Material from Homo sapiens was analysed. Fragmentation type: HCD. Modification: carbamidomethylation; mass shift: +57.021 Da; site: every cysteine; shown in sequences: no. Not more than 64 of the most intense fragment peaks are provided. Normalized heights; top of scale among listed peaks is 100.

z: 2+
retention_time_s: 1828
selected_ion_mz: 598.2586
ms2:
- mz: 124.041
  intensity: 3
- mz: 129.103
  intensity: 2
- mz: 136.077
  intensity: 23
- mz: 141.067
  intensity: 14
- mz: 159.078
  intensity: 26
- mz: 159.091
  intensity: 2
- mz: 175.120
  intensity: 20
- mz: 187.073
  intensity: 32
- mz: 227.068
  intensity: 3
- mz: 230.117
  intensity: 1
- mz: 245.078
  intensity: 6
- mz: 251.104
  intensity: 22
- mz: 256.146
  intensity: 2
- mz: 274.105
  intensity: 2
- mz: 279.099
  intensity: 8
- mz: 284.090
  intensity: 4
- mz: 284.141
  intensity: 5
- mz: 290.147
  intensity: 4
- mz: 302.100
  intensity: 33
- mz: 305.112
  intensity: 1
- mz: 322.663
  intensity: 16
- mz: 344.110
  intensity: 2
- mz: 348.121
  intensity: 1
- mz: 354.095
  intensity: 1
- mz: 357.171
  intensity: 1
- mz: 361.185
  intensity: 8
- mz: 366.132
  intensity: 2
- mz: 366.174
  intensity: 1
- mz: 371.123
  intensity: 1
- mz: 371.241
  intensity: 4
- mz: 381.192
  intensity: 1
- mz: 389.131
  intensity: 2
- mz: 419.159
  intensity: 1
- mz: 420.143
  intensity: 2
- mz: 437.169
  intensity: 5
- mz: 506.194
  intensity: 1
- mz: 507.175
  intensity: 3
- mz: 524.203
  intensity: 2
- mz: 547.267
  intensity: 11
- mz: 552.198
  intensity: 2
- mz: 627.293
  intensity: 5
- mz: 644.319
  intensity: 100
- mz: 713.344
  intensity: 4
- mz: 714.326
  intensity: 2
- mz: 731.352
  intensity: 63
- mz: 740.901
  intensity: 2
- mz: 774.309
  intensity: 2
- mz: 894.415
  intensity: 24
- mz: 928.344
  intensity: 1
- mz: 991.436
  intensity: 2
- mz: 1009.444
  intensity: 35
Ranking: {"GEDYSPWADR": "99%"}
Theoretical neutral mass: 1194.4942 Da; From protein: BAR/IMD domain-containing adapter protein 2 (BAIAP2, Q9UQB8); Species: Homo sapiens; Stretches of unproven order: G1-E2
Peak labels:
- 175.12: y1
- 290.15: y2
- 361.19: y3
- 547.27: y4
- 644.32: y5
- 322.66: y5++
- 731.35: y6
- 894.42: y7
- 1009.44: y8
- 187.07: b2
- 302.10: b3
- 552.20: b5
- 627.29: y5-NH3
- 713.34: y6-H2O
- 714.33: y6-NH3
- 357.17: y6-H2O++
- 991.44: y8-H2O
- 284.09: b3-H2O
- 159.08: a2
- 274.11: a3
- 524.20: a5
- 227.07: internal ED-H2O
- 245.08: internal ED
- 251.10: internal YS
- 256.15: internal PW-CO
- 279.10: internal DY
- 284.14: internal PW
- 348.12: internal DYS-H2O
- 366.13: internal DYS
- 136.08: Y immonium
- 159.09: W immonium